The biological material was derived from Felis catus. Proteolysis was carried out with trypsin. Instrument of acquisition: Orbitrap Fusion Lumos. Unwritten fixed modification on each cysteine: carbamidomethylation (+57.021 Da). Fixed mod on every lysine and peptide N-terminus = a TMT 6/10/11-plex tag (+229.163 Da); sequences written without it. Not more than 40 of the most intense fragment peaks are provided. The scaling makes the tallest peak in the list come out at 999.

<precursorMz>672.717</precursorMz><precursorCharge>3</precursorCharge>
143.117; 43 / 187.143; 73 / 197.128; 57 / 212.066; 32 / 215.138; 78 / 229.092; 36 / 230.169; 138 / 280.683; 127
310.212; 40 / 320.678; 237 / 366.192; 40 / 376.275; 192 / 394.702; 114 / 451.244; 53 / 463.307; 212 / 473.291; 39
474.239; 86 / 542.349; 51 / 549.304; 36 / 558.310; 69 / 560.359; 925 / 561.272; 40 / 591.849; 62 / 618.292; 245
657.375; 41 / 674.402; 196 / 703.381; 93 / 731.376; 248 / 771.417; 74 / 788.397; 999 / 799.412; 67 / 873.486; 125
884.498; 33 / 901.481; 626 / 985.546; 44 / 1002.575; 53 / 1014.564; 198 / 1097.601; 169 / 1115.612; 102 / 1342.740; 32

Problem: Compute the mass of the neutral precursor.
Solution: Computed: 2015.129 Da. Method: (m/z − 1.00728) × 3.

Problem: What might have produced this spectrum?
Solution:
* EDSGIGILTLNNPSK 99%

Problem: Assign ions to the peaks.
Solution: 788.397: b(6) | 560.359: y(3) | 901.481: b(7) | 731.376: b(5) | 618.292: b(4) | 463.307: y(2) | 1014.564: b(8) | 674.402: y(4) | 376.275: y(1) | 1097.601: b(9)-H2O | 230.169: cleaved tag | 280.683: y(3)(2+) | 873.486: a(7) | 1115.612: b(9) | 703.381: a(5) | 474.239: b(2) | 215.138: int. LT | 771.417: y(5)-NH3 | 187.143: int. LT-CO | 197.128: int. LT-H2O | 1002.575: y(7) | 542.349: y(3)-H2O | 985.546: y(7)-NH3 | 657.375: y(4)-NH3 | 561.272: b(3) | 229.092: int. NN | 884.498: y(6)-NH3 | 1342.740: b(11)

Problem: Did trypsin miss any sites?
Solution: No site was missed.